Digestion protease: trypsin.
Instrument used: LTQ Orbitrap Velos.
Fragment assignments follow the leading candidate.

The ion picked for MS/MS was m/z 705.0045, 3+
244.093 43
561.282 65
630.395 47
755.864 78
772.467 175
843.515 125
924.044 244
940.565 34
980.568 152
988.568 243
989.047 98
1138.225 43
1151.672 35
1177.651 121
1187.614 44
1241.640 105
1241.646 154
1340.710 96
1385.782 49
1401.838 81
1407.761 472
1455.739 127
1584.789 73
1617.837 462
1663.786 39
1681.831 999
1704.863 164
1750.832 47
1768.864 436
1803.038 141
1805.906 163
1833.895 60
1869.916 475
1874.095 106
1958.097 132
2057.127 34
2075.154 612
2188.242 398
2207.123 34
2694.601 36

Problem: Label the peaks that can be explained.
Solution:
630.40: y6
772.47: y8 +AA
980.57: y10 +HA
1241.64: y13 +GGM(ox)
1340.71: y14 +V
1455.74: y15 +D
1584.79: y16 +E
1681.83: y17 +P
1768.86: y18 +S
1869.92: y19 +T
244.09: b2 +NE
1177.65: y13-CH4SO
1617.84: y17-CH4SO
1704.86: y18-CH4SO
1805.91: y19-CH4SO

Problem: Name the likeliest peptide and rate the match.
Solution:
1) NETSPEDVGGM(ox)HAAAGILTAR, 99%